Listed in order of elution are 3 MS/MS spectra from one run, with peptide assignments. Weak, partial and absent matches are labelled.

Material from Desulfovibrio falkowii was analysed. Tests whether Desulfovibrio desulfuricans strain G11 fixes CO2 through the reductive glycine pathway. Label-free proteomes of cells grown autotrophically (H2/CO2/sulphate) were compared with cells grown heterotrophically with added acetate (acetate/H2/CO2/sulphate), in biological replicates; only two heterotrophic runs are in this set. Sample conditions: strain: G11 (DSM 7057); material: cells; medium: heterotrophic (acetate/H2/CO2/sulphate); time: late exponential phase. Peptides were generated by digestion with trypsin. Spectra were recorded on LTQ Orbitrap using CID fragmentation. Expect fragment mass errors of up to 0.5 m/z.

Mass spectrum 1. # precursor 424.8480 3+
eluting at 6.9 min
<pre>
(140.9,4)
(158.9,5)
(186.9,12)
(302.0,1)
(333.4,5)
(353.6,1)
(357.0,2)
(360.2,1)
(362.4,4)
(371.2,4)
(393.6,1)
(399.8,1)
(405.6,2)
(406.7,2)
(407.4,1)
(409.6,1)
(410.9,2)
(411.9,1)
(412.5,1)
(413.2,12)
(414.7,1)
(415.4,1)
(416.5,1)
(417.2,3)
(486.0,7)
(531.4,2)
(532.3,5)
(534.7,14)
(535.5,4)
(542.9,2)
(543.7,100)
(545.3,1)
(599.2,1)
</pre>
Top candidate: GEDGHNMN[Deamidated]GAAAK
Confidence in the match: leaning
Marked peaks: 158.9 is a2 | 186.9 is b2 | 371.2 is b7 2+ | 417.2 is y5 | 486.0 is y10 2+ | 532.3 is y6 | 534.7 is y11-H2O 2+ | 543.7 is y11 2+

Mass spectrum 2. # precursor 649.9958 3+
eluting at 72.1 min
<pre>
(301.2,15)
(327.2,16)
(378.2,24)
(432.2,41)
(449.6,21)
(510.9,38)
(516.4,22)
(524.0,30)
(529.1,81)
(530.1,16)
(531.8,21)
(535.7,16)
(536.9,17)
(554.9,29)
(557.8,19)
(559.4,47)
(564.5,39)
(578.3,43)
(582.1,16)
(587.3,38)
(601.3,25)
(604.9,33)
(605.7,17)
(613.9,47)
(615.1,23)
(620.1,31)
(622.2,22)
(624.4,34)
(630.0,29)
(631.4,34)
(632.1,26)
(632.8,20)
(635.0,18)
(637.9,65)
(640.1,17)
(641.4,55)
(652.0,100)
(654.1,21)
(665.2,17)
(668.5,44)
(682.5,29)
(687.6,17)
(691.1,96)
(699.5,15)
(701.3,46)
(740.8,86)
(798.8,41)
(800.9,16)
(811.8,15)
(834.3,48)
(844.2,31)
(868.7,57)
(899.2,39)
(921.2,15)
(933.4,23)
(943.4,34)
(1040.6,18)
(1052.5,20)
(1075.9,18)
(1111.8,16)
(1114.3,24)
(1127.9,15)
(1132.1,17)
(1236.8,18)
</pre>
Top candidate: EMSQAIKEPIEIEASGSK isolated at M+1
Confidence in the match: confident
Modifications: none
Monoisotopic mass: 1945.9667 Da
Order not fixed by the main ion series: E1-M2, Q4-A5, I6-P9, E13-A14, S15-K18
Marked peaks: 378.2 is y4 | 564.5 is b10 2+ | 578.3 is y6 | 691.1 is y7 | 701.3 is y13 2+ | 800.9 is y15 2+ | 844.2 is y16 2+ | 933.4 is y9

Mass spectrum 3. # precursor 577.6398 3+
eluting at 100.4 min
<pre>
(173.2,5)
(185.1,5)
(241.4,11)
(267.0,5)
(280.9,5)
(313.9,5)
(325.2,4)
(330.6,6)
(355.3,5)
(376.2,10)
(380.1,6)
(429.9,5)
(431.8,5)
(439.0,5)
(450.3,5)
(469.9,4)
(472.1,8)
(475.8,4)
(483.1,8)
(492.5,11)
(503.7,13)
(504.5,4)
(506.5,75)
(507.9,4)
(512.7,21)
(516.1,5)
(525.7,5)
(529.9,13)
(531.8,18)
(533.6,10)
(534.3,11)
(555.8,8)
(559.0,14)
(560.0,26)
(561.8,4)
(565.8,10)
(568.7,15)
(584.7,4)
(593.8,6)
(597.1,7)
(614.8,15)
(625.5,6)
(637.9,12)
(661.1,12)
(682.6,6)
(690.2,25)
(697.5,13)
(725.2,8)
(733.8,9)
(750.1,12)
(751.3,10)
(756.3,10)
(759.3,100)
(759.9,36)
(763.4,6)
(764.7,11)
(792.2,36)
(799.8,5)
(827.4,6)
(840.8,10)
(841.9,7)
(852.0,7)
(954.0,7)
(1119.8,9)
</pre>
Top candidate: not identified